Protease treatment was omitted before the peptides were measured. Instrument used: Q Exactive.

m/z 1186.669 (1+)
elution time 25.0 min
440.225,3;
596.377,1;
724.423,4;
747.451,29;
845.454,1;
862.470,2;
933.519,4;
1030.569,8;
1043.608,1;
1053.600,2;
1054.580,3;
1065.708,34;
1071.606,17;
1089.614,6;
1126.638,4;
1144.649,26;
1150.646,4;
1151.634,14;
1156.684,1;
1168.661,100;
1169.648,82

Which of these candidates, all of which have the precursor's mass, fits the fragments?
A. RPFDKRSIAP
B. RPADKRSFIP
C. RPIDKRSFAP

It is B, RPADKRSFIP.

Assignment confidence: very strong
Annotation: {"y6": 747.451, "y7 +D": 862.470, "y8 +A": 933.519, "y9 +P": 1030.569, "b4": 440.225, "b6 +KR": 724.423, "b9 +SFI": 1071.606, "y7-NH3": 845.454, "b9-H2O": 1053.600, "b9-NH3": 1054.580, "a9": 1043.608, "p-H2O": 1168.661, "p-NH3": 1169.648}